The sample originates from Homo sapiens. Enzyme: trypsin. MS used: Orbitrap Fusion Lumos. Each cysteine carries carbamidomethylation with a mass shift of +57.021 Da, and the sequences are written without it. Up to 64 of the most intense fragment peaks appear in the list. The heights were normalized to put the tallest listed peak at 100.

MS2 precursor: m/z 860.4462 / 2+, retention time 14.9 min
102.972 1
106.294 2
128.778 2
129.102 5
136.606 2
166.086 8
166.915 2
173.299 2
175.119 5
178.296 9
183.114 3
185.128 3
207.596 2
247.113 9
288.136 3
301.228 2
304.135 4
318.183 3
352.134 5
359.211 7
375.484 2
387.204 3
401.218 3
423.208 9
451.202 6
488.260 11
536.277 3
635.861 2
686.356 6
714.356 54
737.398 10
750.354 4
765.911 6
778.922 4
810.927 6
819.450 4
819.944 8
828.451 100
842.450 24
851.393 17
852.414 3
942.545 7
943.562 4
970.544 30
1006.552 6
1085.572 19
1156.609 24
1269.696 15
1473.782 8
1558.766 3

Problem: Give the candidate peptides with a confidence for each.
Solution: {"VM[+15.9949]GFLADKKPEQGQR": 0.99}

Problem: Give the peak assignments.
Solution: 828.451 = precursor-CH4SO^2, 714.356 = y6, 970.544 = y8, 1156.609 = y10, 842.450 = y7, 1085.572 = y9, 1269.696 = y11, 488.260 = y4, 737.398 = y13^2, 423.208 = a4, 247.113 = b2, 1473.782 = y13, 942.545 = b9-CH4SO, 1006.552 = b9, 810.927 = y14^2, 451.202 = b4, 686.356 = b7-CH4SO, 352.134 = int M[+15.9949]GF, 175.119 = y1, 304.135 = b3, 750.354 = b7, 318.183 = int GFL, 185.128 = int LA, 387.204 = b4-CH4SO, 183.114 = b2-CH4SO

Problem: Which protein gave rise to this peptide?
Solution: Cleavage and polyadenylation specificity factor subunit 3 (CPSF3, Q9UKF6), residues 466 to 480.